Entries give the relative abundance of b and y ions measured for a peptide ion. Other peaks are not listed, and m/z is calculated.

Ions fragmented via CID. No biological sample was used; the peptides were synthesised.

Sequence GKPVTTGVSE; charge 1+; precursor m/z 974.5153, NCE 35
382.245 30 b4
492.230 50 y5
584.340 50 b6
593.278 50 y6
641.362 30 b7
692.346 50 y7
740.430 899 b8
789.399 999 y8
827.462 330 b9
917.494 40 y9

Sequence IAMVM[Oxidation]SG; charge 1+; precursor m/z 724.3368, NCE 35
310.107 450 y3
316.169 110 b3
409.175 280 y4
415.237 190 b4
540.216 410 y5
562.273 999 b5
611.253 60 y6
649.305 350 b6

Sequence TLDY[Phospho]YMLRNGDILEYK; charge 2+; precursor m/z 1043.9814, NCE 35
310.176 190 y2
330.166 20 b3
439.219 130 y3
552.303 330 y4
568.746 20 b8 2+
573.196 70 b4
610.835 10 y10 2+
625.767 30 b9 2+
654.278 60 b10 2+
665.387 709 y5
676.356 30 y11 2+
711.792 160 b11 2+
736.259 70 b5
757.887 50 y12 2+
768.334 120 b12 2+
780.414 120 y6
824.876 60 b13 2+
837.435 210 y7
867.299 90 b6
879.402 360 y13 2+
889.397 60 b14 2+
936.916 160 y14 2+
951.478 280 y8
970.929 70 b15 2+
980.383 200 b7
993.458 70 y15 2+
1107.579 280 y9
1136.485 350 b8
1220.663 150 y10
1250.528 140 b9
1307.549 100 b10
1351.704 110 y11
1422.576 999 b11
1514.767 60 y12
1535.660 380 b12
1648.744 290 b13
1777.787 509 b14
1940.850 110 b15

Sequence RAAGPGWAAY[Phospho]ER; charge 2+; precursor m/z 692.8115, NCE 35
228.146 270 b2
255.643 20 b6 2+
299.183 330 b3
304.162 100 y2
348.682 20 b7 2+
356.204 400 b4
384.201 40 b8 2+
419.720 10 b9 2+
438.176 10 y6 2+
453.257 60 b5
510.278 370 b6
515.213 110 y8 2+
541.234 80 b10 2+
543.724 30 y9 2+
547.191 410 y3
579.242 60 y10 2+
605.756 70 b11 2+
614.761 30 y11 2+
618.228 719 y4
689.265 60 y5
696.358 50 b7
767.395 769 b8
838.432 719 b9
875.345 400 y6
932.366 450 y7
1029.419 729 y8
1081.462 310 b10
1086.440 999 y9
1157.478 899 y10
1210.504 949 b11
1228.515 420 y11

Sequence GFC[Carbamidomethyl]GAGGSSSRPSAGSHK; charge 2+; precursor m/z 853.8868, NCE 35
284.172 90 y2
365.128 70 b3
371.204 60 y3
428.225 120 y4
463.744 20 y9 2+
493.186 80 b5
499.262 60 y5
507.260 10 y10 2+
550.208 30 b6
561.243 20 b12 2+
579.286 30 y12 2+
586.294 10 y6
607.229 20 b7
607.797 170 y13 2+
640.278 20 b14 2+
643.316 60 y14 2+
668.789 10 b15 2+
671.827 220 y15 2+
683.347 639 y7
694.261 60 b8
712.305 10 b16 2+
751.842 300 y16 2+
781.293 999 b9
825.376 50 y17 2+
839.448 170 y8
926.480 210 y9
1013.512 180 y10
1024.427 839 b11
1100.544 130 y11
1121.479 50 b12
1157.566 210 y12
1208.511 80 b13
1214.587 500 y13
1279.548 200 b14
1285.624 90 y14
1336.570 160 b15
1342.646 190 y15
1423.602 420 b16
1502.677 20 y16
1560.661 90 b17